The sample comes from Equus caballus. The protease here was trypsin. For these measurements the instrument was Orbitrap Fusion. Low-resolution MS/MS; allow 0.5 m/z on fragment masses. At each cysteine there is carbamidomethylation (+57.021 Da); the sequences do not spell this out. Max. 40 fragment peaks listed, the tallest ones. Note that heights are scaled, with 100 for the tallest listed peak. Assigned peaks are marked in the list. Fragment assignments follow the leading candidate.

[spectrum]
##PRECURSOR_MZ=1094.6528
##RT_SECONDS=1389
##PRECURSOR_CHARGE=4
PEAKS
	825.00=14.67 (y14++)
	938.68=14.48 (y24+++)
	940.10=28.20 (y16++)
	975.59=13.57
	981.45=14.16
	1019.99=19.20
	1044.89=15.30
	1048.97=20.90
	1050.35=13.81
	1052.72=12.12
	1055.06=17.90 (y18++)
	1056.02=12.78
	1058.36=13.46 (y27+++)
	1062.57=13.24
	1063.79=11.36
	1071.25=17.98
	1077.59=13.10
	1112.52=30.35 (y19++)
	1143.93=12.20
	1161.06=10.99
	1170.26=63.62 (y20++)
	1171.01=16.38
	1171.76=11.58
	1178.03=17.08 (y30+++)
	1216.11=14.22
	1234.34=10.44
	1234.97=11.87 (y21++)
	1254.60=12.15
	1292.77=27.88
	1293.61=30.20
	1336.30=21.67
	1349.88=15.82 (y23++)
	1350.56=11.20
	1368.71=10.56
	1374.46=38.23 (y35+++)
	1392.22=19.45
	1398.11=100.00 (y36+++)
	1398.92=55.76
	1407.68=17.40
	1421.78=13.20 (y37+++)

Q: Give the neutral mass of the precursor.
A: 4374.582 Da = 4 × (m/z − 1.00728).

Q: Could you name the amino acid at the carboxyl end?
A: Lysine (K).

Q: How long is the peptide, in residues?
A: The peptide is 38 residues long.

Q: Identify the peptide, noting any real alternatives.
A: LAADEDDDDEDDDEDDDEDDDDDDFDEEEAEEKAPVKK (0.99)

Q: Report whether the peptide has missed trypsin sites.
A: Count: 2. Location: after K33 and K37.

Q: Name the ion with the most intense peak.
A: The peak at m/z 1398.11 is y36+++: the last 36 residues (ADEDDDDEDDDEDDDEDDDDDDFDEEEAEEKAPVKK), charge 3+.

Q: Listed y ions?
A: y14, y16, y18, y19, y20, y21, y23, y24, y27, y30, y35, y36 and y37.